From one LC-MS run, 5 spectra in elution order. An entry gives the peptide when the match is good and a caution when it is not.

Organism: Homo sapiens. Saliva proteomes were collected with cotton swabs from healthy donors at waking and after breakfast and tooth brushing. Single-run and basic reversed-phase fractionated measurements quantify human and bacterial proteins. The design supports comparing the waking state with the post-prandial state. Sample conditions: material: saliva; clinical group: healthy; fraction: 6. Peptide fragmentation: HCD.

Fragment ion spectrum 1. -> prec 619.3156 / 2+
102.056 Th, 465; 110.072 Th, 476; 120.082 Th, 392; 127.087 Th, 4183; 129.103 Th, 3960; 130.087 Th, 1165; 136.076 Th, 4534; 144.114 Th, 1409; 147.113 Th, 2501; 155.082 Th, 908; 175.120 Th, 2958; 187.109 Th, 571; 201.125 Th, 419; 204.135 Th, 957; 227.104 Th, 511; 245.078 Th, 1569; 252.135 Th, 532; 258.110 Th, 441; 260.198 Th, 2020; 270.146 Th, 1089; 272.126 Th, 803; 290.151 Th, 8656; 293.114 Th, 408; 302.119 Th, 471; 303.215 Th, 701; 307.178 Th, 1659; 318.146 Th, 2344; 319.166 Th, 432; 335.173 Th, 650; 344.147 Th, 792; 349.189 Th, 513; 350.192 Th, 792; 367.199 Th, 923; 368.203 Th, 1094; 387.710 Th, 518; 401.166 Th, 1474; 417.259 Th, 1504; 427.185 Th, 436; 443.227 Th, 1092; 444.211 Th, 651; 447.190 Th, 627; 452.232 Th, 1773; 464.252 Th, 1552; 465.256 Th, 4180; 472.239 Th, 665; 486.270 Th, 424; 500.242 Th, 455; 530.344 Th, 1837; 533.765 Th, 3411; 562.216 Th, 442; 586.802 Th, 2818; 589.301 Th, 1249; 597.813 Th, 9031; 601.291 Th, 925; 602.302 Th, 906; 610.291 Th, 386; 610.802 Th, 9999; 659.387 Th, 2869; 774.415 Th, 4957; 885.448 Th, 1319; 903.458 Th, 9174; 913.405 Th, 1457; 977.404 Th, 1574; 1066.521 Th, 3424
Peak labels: y1 +R at 175.120, y2 +K at 303.215, y3 +N at 417.259, y4 +I at 530.344, y5 +E at 659.387, y6 +D at 774.415, y6++ at 387.710, y7 +E at 903.458, y7++ at 452.232, y8 +Y at 1066.521, y8++ at 533.765, b2 +(+43.01)-KY at 335.173, y7-H2O at 885.448, y7-H2O++ at 443.227, b2-NH3 at 318.146, b3-NH3 at 447.190, b4-NH3 at 562.216, a1 at 144.114, a2 at 307.178, precursor-NH3++ at 610.802, int. ED at 245.078, int. YE at 293.114, immonium E at 102.056, immonium Y at 136.076
Matches:
- (+43.01)-KYEDEINKR | 0.99

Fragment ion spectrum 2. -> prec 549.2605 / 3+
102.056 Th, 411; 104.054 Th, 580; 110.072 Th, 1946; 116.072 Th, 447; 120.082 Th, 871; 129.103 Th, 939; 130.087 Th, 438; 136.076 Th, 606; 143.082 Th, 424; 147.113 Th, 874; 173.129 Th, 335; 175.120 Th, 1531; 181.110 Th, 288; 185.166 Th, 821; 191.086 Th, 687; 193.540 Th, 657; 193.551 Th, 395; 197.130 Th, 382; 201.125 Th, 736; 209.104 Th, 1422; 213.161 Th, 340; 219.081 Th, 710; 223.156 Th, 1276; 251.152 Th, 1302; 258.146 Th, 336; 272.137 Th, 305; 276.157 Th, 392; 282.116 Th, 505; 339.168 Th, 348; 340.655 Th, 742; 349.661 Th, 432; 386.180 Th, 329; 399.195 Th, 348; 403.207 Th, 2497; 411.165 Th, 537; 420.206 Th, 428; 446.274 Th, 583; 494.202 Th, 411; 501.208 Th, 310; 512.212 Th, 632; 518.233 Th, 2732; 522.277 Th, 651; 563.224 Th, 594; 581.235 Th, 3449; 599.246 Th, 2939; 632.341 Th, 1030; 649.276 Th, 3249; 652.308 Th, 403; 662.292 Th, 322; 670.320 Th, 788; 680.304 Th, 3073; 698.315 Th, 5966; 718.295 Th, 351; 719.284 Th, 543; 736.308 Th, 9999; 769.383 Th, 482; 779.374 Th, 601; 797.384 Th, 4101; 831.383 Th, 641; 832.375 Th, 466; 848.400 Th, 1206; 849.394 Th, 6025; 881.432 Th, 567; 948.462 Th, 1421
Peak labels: y1 +R at 175.120, y3 +NN at 403.207, y4 +D at 518.233, y5 +M at 649.276, y6 +S at 736.308, y7 +L at 849.394, y8 +V at 948.462, b2 +HA at 209.104, b4 +SD at 411.165, b5 +T at 512.212, b6 +S at 599.246, b7 +V at 698.315, b7++ at 349.661, b8 +V at 797.384, b8++ at 399.195, y2-NH3 at 272.137, y3-NH3 at 386.180, y4-NH3 at 501.208, y6-H2O at 718.295, y6-NH3 at 719.284, y7-H2O at 831.383, b5-H2O at 494.202, b6-H2O at 581.235, b7-H2O at 680.304, b7-H2O++ at 340.655, b8-H2O at 779.374, a2 at 181.110, a7 at 670.320, a8 at 769.383, int. LS-CO at 173.129, int. VL-CO at 185.166, int. SM-CO at 191.086, int. LS at 201.125, int. VL at 213.161, int. SM at 219.081, immonium M at 104.054, immonium H at 110.072
Matches:
- HASDTSVVLSMDNNR | 0.99

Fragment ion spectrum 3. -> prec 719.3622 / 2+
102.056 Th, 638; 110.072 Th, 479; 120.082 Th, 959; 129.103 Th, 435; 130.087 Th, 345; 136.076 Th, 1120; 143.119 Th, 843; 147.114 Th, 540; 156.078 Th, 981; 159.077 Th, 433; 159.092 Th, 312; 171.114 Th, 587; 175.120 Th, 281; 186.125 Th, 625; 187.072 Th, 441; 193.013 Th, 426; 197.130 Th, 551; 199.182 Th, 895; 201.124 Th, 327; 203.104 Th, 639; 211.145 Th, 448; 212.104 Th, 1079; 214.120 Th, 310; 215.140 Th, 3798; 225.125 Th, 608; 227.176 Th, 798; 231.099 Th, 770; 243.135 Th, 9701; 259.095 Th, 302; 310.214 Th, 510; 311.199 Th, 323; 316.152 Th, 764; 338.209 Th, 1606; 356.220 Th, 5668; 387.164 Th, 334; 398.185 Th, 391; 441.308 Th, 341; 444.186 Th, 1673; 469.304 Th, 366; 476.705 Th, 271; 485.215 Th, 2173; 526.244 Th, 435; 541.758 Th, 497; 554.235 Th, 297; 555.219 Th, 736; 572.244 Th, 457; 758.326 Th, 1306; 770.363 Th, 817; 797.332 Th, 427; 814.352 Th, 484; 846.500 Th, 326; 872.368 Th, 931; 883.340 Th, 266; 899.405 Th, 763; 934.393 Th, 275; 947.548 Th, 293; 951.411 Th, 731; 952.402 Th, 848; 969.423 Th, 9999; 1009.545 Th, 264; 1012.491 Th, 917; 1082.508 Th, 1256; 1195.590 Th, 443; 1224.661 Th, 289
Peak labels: y1 +H at 156.078, y4 +SGS at 387.164, y5 +G at 444.186, y6 +Q at 572.244, y7 +W at 758.326, y8 +N at 872.368, y9 +P at 969.423, y9++ at 485.215, y10 +L at 1082.508, y10++ at 541.758, y11 +L at 1195.590, b2 +EL at 243.135, b3 +L at 356.220, b4 +L at 469.304, y6-H2O at 554.235, y6-NH3 at 555.219, y9-H2O at 951.411, y9-NH3 at 952.402, y9-NH3++ at 476.705, b2-H2O at 225.125, b3-H2O at 338.209, a1 at 102.056, a2 at 215.140, a4 at 441.308, int. LL-CO at 199.182, int. LP at 211.145, int. PN at 212.104, int. LL at 227.176, int. PNW at 398.185, int. PNWQ at 526.244, immonium H at 110.072, immonium W at 159.092
Matches:
- ELLLPNWQGSGSH | 0.99

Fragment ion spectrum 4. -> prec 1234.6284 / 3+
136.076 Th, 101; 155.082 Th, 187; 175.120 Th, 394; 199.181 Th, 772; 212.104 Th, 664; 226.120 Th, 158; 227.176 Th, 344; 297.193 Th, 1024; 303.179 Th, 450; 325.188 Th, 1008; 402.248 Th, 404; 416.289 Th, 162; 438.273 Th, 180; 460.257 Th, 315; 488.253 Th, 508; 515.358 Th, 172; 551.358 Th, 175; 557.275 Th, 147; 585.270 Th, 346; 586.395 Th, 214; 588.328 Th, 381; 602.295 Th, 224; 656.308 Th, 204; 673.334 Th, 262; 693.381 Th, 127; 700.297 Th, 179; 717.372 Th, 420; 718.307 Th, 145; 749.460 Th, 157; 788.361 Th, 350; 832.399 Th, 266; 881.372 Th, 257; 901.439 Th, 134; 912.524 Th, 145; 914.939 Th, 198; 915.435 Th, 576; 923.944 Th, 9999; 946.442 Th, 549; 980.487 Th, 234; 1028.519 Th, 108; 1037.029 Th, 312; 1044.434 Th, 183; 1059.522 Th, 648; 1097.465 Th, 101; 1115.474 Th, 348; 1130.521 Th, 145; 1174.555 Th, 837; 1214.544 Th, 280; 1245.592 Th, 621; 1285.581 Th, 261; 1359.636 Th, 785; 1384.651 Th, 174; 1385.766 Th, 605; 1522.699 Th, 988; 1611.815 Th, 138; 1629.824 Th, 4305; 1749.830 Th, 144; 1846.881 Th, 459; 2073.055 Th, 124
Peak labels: y1 +R at 175.120, y2 +Q at 303.179, y3 +V at 402.248, y4 +W at 588.328, y5 +E at 717.372, y6 +D at 832.399, y7 +N at 946.442, y8 +L at 1059.522, y9 +D at 1174.555, y10 +A at 1245.592, y16-H2O++ at 915.435, y18-H2O++ at 1028.519, b16-NH3 at 1611.815, immonium Y at 136.076
Matches:
- (+42.01)-ATLAGALASSSKEENRIIPGGIYDADLNDEWVQR | 0.90

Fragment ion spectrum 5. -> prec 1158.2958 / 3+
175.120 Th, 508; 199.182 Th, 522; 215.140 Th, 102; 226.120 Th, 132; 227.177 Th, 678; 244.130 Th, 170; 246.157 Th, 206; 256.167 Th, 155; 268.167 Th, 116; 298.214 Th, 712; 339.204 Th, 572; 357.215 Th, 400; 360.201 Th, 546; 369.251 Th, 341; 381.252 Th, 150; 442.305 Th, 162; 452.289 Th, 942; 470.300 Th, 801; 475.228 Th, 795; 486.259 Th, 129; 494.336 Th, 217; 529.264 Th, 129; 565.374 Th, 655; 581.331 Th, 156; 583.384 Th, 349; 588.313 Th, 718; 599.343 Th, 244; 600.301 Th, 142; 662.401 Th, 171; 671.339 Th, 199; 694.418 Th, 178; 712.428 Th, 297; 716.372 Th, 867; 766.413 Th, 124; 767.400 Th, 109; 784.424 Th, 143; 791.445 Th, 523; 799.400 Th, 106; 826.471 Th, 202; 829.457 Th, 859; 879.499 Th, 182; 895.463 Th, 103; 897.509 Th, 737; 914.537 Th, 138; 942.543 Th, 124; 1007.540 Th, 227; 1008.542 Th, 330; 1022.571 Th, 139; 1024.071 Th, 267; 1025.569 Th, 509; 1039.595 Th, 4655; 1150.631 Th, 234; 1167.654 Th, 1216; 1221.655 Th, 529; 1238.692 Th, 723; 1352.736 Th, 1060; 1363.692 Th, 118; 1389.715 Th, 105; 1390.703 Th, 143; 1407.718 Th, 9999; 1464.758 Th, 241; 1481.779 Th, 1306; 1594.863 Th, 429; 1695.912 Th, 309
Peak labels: y1 +R at 175.120, y2 +A at 246.157, y3 +N at 360.201, y4 +D at 475.228, y5 +I at 588.313, y6 +Q at 716.372, y7 +L at 829.457, y8 +I at 942.543, y9 +P at 1039.595, y10 +Q at 1167.654, y11 +A at 1238.692, y12 +N at 1352.736, y13 +E at 1481.779, y14 +I at 1594.863, y15 +T at 1695.912, y9-NH3 at 1022.571, y10-NH3 at 1150.631, y11-NH3 at 1221.655, y13-NH3 at 1464.758, y19-NH3++ at 1024.071, int. II-CO at 199.182, int. TI at 215.140, int. QP at 226.120, int. II at 227.177, int. N(+0.98)K at 244.130, int. IAA at 256.167, int. IIA at 298.214, int. QPI at 339.204, int. N(+0.98)KI at 357.215, int. IIAA at 369.251, int. QPIL at 452.289, int. N(+0.98)KII at 470.300, int. PILQI at 565.374
Matches:
- YFKTIEDLRN(+0.98)KIIAATIENAQPILQIDNAR | 0.75
- YFKTIEDLRNKIIAATIENAQPILQIDNAR with an M+1 precursor | 0.15
Either deamidation, or the instrument picked a heavier isotope.